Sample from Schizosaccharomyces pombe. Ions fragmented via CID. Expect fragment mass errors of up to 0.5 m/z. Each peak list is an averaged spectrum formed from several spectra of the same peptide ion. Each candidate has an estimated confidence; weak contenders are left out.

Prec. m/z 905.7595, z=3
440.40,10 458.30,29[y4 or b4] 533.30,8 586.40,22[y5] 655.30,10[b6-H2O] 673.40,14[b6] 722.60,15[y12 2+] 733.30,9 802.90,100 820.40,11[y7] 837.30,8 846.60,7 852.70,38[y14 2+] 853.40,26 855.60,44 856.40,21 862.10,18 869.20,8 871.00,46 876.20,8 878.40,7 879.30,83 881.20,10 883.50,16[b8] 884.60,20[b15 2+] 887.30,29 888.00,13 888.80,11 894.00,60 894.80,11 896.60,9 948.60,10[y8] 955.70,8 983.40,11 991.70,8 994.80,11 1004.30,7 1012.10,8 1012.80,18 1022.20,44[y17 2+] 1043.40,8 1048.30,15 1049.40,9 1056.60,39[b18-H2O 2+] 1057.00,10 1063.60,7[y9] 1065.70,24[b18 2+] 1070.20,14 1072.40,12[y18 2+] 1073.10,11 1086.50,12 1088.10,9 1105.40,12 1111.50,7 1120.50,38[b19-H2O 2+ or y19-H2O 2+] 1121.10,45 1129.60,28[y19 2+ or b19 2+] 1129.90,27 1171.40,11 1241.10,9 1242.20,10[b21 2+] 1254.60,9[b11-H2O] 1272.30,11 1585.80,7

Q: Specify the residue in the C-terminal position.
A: That is leucine or isoleucine (L/I).

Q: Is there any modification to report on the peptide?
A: Yes. Present: oxidation on M11 and carbamidomethylation on C14.

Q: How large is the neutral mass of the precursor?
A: Using (m/z − 1.00728) × 3, the mass is 2714.257 Da.

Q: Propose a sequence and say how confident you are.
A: DLQTNTPIELM[Oxidation]GYC[Carbamidomethyl]DQSFKPQTL
Match probability: 0.99

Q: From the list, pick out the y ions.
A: y5, y7, y8, y9, y12, y14, y17 and y18.

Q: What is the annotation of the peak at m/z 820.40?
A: The ion y7 accounts for m/z 820.40: the last 7 residues (SFKPQTL), charge 1+.